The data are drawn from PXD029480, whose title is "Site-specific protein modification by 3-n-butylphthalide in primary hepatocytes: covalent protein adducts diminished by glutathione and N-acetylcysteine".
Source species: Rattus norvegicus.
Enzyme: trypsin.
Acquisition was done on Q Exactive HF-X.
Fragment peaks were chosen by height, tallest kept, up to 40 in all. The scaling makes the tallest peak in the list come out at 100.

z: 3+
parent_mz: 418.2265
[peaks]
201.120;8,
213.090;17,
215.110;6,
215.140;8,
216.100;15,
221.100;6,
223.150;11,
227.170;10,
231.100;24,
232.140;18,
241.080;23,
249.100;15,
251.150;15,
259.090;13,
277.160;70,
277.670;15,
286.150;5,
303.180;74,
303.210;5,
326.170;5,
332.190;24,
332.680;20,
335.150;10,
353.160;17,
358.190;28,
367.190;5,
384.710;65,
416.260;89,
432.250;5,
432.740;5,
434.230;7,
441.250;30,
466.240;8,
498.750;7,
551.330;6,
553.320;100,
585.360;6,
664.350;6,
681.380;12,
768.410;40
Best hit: EELLSQHLAGR
Reliability: secure, 99%
Alternatives: none found
Modified residues: none | Elemental formula: C53H89N17O18 | Error: +0.4 ppm | Share of listed intensity explained: 74% | Backbone bonds with an ion: 8 of 10 | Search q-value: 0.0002 | Protein: Epiplakin 1 (Eppk1, A0A8I6AHY5)
Fragment matches:
y2-NH3	215.110
a2	231.100
y2	232.140
b2-H2O	241.080
int HL	251.150
b2	259.090
y5++	277.160
y3-NH3	286.150
y3	303.180
y6-NH3++	332.680
y7++	384.710
y4	416.260
y8-H2O++	432.250
y8-NH3++	432.740
y8++	441.250
int LSQH	466.240
y5	553.320
y6-NH3	664.350
y6	681.380
y7	768.410